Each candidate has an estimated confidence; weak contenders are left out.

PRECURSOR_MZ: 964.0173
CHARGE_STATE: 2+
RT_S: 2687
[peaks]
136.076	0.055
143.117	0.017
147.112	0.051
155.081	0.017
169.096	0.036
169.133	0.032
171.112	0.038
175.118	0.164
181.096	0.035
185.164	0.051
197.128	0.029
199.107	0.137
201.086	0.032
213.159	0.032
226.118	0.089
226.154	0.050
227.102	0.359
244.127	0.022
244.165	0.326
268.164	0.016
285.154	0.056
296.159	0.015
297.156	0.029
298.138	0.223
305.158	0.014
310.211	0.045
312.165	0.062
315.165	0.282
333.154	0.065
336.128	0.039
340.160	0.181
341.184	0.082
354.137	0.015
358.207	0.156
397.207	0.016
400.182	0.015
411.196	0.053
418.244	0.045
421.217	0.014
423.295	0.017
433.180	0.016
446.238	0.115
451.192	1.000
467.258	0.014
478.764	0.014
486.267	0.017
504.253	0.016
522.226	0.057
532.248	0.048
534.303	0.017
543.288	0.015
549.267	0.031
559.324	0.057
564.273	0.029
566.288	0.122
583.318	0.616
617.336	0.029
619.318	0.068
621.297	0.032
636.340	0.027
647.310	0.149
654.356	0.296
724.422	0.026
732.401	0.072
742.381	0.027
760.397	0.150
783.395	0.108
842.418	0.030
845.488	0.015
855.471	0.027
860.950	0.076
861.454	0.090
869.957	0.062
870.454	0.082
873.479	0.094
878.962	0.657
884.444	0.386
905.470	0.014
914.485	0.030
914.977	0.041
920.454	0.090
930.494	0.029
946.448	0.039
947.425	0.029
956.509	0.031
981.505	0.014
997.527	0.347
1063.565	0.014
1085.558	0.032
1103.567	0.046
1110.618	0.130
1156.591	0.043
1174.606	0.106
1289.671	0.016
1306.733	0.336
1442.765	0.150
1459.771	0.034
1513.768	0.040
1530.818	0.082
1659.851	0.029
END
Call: VAPEAH(ox)PVLLTEAPQNPK (high)
Chemical formula: C86H139N23O27 | Error: -0.5 ppm | Intensity explained: 73% | Backbone bonds with an ion: 16 of 17 | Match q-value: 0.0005 | Neutral mass: 1926.020 Da
Identified fragments: 147.112 is y_1, 244.165 is y_2, 358.207 is y_3, 486.267 is y_4, 583.318 is y_5, 654.356 is y_6, 783.395 is y_7, 884.444 is y_8, 997.527 is y_9, 1110.618 is y_10, 1306.733 is y_12, 1459.771 is y_13, 1530.818 is y_14, 1659.851 is y_15, 878.962 is y_16²⁺, 914.485 is y_17²⁺, 171.112 is b_2, 268.164 is b_3, 397.207 is b_4, 621.297 is b_6, 930.494 is b_9, 226.154 is y_2-H2O, 341.184 is y_3-NH3, 566.288 is y_5-NH3, 1442.765 is y_13-NH3, 869.957 is y_16-H2O²⁺, 870.454 is y_16-NH3²⁺, 905.470 is y_17-H2O²⁺, 143.117 is a_2, 169.096 is AP internal, 169.133 is PV-CO internal, 185.164 is VL-CO internal, 197.128 is PV internal, 199.107 is PE-CO internal, 201.086 is EA internal, 213.159 is VL internal, 226.118 is PQ internal, 227.102 is PE internal, 297.156 is APQ internal, 298.138 is APE internal, 310.211 is PVL internal, 336.128 is EAH(ox)-H2O internal, 340.160 is PQN internal, 354.137 is EAH(ox) internal, 411.196 is APQN internal, 421.217 is AH(ox)PV internal, 423.295 is PVLL internal, 451.192 is PEAH(ox) internal, 647.310 is PEAH(ox)PV internal

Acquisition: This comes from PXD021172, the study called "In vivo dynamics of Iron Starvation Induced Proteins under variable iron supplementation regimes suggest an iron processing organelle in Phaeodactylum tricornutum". Species of origin: Phaeodactylum tricornutum. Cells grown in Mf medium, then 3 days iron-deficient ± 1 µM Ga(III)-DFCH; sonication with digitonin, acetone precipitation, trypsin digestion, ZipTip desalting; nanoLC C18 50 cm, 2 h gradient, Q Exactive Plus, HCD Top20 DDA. The peptides come from proteins digested with trypsin. MS used: Q Exactive Plus.